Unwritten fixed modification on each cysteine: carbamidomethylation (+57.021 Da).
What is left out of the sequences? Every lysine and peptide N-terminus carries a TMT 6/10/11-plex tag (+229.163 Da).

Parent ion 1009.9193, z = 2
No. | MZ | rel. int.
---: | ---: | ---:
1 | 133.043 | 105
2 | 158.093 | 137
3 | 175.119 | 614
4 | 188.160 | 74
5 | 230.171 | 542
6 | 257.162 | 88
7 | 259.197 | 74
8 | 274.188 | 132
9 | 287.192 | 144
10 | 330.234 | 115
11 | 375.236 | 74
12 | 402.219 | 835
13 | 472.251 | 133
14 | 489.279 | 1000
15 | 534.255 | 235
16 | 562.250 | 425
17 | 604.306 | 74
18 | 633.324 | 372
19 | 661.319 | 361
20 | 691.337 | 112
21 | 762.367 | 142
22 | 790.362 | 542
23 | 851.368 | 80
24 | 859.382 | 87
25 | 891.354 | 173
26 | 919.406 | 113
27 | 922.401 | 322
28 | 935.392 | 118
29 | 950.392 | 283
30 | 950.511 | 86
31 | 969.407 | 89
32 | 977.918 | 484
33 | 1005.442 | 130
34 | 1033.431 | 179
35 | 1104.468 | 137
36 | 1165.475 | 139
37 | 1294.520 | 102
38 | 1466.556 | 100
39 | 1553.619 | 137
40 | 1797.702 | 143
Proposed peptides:
* GDCVECM(ox)ACSDNTVR, probability 99%
Monoisotopic mass: 2017.8165 Da
Precursor error: +3.7 ppm
Share of listed intensity explained: 89%
From protein: Mannose-6-phosphate isomerase (Mpi, Q924M7)
Protein positions: 281-295
Neutral mass: 2017.824 Da
Order not fixed by the main ion series: none
What each peak is: 133.043 Imm-C(cam); 158.093 y1-NH3; 175.119 y1; 230.171 tag ion; 257.162 y2-NH3; 259.197 a1; 274.188 y2; 287.192 b1; 375.236 y3; 402.219 b2; 472.251 y4-NH3; 489.279 y4; 534.255 a3; 562.250 b3; 604.306 y5; 633.324 a4; 661.319 b4; 691.337 y6; 762.367 a5; 790.362 b5; 851.368 y7; 922.401 y8; 950.392 b6; 977.918 parent-CH4SO^2; 1005.442 y9-CH4SO; 1033.431 b7-CH4SO; 1104.468 b8-CH4SO; 1165.475 y10-CH4SO; 1294.520 y11-CH4SO; 1466.556 b11-CH4SO; 1553.619 y13-CH4SO

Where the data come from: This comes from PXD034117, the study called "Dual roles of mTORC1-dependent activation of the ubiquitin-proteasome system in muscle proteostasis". The sample was obtained from Mus musculus. Sample details: material: skeletal muscle. The protease used was trypsin. Acquired on Q Exactive HF.